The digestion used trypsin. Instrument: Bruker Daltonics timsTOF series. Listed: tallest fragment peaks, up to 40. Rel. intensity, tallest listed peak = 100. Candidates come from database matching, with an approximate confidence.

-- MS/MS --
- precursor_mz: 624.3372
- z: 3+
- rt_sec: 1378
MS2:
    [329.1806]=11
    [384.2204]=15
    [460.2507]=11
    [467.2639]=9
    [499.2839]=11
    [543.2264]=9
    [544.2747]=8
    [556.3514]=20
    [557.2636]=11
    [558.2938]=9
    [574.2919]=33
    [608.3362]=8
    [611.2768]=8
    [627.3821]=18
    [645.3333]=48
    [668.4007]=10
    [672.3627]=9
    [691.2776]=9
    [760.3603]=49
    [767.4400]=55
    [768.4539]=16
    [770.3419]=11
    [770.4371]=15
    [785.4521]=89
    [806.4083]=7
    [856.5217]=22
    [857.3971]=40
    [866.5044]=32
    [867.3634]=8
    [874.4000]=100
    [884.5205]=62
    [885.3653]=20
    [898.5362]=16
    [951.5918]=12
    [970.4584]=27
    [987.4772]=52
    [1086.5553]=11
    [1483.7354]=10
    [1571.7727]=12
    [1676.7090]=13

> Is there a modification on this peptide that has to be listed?
No, none.

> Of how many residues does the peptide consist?
19 residues.

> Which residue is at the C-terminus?
The residue is lysine (K).

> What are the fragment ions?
{"y4": 460.2507, "y5": 574.2919, "y6": 645.3333, "y7": 760.3603, "y8": 874.4000, "y9": 987.4772, "y10": 1086.5553, "b6": 556.3514, "b7": 627.3821, "b9": 785.4521, "b10": 884.5205, "y3-NH3": 329.1806, "y5-NH3": 557.2636, "y9-NH3": 970.4584, "b9-H2O": 767.4400, "b9-H2O(2+)": 384.2204, "b10-H2O": 866.5044, "a10": 856.5217}

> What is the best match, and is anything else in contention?
1. VKSGALAGTVLNDANNQAK: high, 99%

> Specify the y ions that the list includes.
y4, y5, y6, y7, y8, y9 and y10.

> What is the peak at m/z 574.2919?
m/z 574.2919 is identified as y5, representing the last 5 residues (NNQAK), charge 1+.

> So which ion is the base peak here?
You are looking at y8 at m/z 874.4000, which corresponds to the last 8 residues (NDANNQAK), charge 1+.